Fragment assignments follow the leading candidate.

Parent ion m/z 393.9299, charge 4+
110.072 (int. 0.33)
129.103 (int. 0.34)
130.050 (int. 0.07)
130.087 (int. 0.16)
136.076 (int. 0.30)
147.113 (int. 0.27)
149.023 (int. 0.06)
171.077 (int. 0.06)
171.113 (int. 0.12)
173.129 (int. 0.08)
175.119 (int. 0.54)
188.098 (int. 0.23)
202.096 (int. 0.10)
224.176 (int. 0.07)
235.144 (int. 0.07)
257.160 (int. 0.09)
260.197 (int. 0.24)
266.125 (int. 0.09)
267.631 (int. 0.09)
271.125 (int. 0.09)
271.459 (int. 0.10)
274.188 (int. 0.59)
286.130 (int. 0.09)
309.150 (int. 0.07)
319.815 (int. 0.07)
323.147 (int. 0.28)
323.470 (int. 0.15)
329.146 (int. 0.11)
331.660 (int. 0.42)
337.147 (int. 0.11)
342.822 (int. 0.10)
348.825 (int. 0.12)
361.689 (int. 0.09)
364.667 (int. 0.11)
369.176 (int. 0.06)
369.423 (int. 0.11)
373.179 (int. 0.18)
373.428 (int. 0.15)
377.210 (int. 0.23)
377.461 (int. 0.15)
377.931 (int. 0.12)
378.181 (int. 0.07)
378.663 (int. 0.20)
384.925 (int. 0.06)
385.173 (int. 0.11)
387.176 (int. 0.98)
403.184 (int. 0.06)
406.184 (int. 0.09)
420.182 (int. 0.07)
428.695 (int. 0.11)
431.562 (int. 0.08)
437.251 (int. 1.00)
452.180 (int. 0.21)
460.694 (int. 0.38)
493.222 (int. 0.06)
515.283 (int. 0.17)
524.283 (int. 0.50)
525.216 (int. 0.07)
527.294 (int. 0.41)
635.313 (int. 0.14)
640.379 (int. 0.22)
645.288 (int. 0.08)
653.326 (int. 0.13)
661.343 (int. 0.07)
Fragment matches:
175.12	y1
274.19	y2
437.25	y3
524.28	y4
653.33	y5
266.13	b2
403.18	b3
202.10	b3++
645.29	b5
323.15	b5++
387.18	b6++
460.69	b7++
525.22	b8++
257.16	y2-NH3
635.31	y5-H2O
385.17	b3-H2O
378.66	b6-NH3++
452.18	b7-NH3++
377.93	precursor-CH4SO++++
110.07	imm H
136.08	imm Y
378.18	precursor-CH4SO++++ isotope
What it could be:
  HQHNQQM[Oxidation]ESYVR (0.99)
Modified residues: oxidation on M7; Molecular formula: C64H97N23O22S; Precursor error: +0.4 ppm; Matched intensity: 53%; Bonds covered: 9 of 11; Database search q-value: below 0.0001; Protein: E3 SUMO-protein ligase RanBP2 (Nup358, A0A0B4K7J2); Position in protein: 677-688; Observed mass: 1571.690 Da

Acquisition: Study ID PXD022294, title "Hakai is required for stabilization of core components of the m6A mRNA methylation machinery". The sample derives from Drosophila melanogaster. The sample: strain: S2R+; material: cells; genotype: control knockdown (lacZ dsRNA). Digestion protease: trypsin. Recorded with HCD fragmentation (instrument: Q Exactive Plus).